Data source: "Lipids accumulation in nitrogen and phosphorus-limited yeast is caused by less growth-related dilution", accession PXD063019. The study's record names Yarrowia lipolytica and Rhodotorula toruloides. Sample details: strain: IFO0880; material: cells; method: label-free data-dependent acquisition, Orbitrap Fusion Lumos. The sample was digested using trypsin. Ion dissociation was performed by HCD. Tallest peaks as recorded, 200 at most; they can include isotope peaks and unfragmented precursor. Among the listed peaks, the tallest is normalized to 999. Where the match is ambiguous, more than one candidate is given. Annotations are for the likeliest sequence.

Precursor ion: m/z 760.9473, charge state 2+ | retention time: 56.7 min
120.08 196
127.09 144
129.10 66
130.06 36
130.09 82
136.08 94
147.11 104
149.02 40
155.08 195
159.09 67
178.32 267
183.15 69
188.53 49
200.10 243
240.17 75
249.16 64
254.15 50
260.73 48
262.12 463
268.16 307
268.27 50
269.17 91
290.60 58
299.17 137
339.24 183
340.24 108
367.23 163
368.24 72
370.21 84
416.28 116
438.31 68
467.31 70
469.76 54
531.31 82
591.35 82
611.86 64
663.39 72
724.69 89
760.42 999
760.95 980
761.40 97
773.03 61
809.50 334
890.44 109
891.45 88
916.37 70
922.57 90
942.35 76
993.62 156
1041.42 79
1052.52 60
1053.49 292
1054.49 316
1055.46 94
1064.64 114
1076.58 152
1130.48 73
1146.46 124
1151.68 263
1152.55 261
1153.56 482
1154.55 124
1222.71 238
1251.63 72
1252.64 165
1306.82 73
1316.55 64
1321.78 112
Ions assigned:
147.11: y1 +K
809.50: y7
922.57: y8 +L
993.62: y9 +A
1064.64: y10 +A
1151.68: y11 +S
1222.71: y12 +A
611.86: y12 2+
1321.78: y13 +V
200.10: b2 +AQ
299.17: b3 +V
370.21: b4 +A
129.10: y1-H2O
130.09: y1-NH3
760.95: precursor 2+
663.39: internal PRPAQL
Candidate: AQVASAALPRPAQLK [toss-up]; else AQVASAAIPRPAQLK [toss-up]
These differ only by I and L, which have the same mass.